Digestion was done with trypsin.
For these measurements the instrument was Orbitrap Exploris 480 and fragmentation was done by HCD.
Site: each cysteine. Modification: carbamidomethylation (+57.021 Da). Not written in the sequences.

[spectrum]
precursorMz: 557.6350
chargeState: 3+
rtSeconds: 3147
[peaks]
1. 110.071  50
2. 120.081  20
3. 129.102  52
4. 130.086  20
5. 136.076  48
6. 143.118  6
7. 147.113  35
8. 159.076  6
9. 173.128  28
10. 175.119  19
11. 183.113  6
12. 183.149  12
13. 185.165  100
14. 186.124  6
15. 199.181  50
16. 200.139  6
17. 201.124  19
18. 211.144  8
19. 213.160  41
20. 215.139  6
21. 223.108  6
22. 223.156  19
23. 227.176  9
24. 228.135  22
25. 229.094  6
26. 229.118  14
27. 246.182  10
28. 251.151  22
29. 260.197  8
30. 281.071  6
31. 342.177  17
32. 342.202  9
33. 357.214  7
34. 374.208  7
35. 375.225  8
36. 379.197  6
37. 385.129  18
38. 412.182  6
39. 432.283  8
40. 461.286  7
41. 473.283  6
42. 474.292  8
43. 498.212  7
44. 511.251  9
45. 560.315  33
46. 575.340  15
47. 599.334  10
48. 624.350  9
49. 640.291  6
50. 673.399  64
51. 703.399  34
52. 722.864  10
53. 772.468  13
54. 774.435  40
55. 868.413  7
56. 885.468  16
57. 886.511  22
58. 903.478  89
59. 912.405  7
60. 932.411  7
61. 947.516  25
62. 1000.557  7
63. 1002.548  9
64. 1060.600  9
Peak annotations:
  147.11 y1
  260.20 y2
  432.28 y4
  947.52 y10
  1060.60 y11
  599.33 y12++
  722.86 y14++
  227.18 b2
  129.10 y1-H2O
  130.09 y1-NH3
  511.25 b10-H2O++
  199.18 a2
  229.09 internal GNG
  342.18 internal LGNG
  385.13 internal SCH
  498.21 internal ISCH
  110.07 immonium H
Peptide candidates:
* LISCHLGNGSSITAIK | very likely
PTMs: only the fixed ones; Calculated monoisotopic mass: 1669.8821 Da; Precursor mass error: +0.6 ppm; Explained intensity: 28%; Cleavages seen: 7 of 15; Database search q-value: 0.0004; Neutral mass: 1669.883 Da; Order not shown by the fragments: S3-C4, G7-I12, T13-A14
Likely also present: LVEAGATVEVK (2+), giving b2 213.16, y2 246.18, b3 342.20, y3 375.23, y4 474.29, y5 575.34, y7 703.40, y8 774.44, y9 903.48, y10 1002.55